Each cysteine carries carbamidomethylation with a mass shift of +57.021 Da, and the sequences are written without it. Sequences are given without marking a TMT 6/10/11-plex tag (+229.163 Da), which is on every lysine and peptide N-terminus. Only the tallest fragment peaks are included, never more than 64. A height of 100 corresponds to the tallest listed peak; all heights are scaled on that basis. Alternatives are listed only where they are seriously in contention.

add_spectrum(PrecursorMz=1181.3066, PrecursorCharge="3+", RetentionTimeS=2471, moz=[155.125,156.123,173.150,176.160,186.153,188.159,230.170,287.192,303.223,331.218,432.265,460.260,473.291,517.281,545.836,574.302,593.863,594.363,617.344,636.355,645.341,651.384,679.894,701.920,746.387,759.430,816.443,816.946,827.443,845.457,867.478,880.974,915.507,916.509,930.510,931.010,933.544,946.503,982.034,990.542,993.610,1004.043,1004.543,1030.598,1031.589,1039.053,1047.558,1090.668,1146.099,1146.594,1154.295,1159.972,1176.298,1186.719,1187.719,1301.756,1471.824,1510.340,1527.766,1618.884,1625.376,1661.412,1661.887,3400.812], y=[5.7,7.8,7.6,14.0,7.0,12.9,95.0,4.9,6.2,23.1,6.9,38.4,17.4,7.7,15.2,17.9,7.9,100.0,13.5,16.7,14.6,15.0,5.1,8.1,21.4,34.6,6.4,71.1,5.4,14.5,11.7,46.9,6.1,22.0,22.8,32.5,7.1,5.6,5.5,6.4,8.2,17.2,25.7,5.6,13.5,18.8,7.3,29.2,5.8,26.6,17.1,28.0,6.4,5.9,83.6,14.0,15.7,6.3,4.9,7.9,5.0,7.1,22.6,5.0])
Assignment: TEGGATVTVKDDQVFSM[+15.9949]NPPKYD[-18.0106]K
Conf.: highly likely
Also possible: -
Modified residues: oxidation on M17 and dehydration on D23
Formula: C146[13C]16H257N33[15N]4O48S
Theoretical neutral mass: 3540.8946 Da
Mass error: +1.0 ppm
From protein: Myosin-4 (Myh4, Q5SX39)
Protein positions: 64-87
Observed mass: 3540.898 Da
Order taken from the database: V9-K10, D23-K24
Marked peaks: y2 473.291 | y3 636.355 | y4 993.610 | y5 1090.668 | y5^2 545.836 | y6 1187.719 | y6^2 594.363 | y7 1301.756 | y7^2 651.384 | b1 331.218 | b2 460.260 | b3 517.281 | b4 574.302 | b5 645.341 | b6 746.387 | b7 845.457 | b8 946.503 | b10^2 701.920 | b11^2 759.430 | b12^2 816.946 | b13^2 880.974 | b14^2 930.510 | b15^2 1004.043 | b16^2 1047.558 | y9-64 1471.824 | b7-18 827.443 | b16-17^2 1039.053 | a1 303.223 | a2 432.265 | a5 617.344 | p-64^3 1159.972 | tag ion 230.170 | b14^2 iso1 931.010 | b15^2 iso1 1004.543

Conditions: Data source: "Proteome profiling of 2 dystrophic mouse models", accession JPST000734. Organism of origin: Mus musculus. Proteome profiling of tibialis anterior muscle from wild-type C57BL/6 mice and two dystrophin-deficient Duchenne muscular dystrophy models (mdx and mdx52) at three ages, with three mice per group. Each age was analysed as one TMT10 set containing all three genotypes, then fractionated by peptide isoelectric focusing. The sample: strain: C57BL/6 background; material: tibialis anterior muscle; health: mixed: healthy and Duchenne muscular dystrophy models; multiplexed genotypes: wild type, mdx, mdx52 (3 mice each); fraction: IEF fraction 59. The proteins had been digested by trypsin. Measured on Q Exactive (HCD).